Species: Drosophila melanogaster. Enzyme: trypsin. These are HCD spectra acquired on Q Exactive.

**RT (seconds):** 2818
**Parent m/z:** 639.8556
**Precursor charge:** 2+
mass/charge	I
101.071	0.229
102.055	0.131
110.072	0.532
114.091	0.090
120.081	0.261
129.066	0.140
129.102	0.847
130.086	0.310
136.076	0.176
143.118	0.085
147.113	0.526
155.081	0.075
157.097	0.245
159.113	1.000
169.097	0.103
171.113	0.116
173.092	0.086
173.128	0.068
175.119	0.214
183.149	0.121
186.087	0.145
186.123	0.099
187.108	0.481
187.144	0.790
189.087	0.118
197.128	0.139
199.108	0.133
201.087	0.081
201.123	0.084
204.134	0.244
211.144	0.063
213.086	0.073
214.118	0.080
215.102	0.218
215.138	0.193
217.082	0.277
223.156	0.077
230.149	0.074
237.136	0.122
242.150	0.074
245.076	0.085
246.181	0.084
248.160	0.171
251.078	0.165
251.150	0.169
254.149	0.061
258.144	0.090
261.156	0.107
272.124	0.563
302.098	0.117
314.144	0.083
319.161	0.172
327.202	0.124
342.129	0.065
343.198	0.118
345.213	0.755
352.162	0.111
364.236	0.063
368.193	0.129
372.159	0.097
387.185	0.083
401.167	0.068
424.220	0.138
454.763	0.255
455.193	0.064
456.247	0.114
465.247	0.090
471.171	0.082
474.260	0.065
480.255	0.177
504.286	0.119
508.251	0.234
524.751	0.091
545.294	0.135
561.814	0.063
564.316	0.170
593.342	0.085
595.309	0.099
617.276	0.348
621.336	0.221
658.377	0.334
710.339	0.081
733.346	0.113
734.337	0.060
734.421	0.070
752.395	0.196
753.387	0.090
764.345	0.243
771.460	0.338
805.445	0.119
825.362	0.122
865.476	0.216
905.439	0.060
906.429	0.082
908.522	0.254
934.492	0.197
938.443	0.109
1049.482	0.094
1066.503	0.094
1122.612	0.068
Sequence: GVDVHLLAEPTK (99%)
Elemental formula: C57H95N15O18; Precursor mass error: -1.0 ppm; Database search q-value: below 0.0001
Ions assigned:
Imm-E: 102.06
Imm-H: 110.07
a_2: 129.10
y_1-NH3: 130.09
y_1: 147.11
b_2: 157.10
y_2-H2O: 230.15
y_2: 248.16
b_3: 272.12
y_3-H2O: 327.20
y_3: 345.21
int DVH: 352.16
int HLL: 364.24
y_8^2: 454.76
y_4-H2O: 456.25
int DVHL: 465.25
y_4: 474.26
a_5: 480.26
b_5: 508.25
y_5: 545.29
y_10^2: 561.81
a_6: 593.34
b_6: 621.34
y_6: 658.38
b_7: 734.42
y_7: 771.46
y_8: 908.52
b_9: 934.49
y_10: 1122.61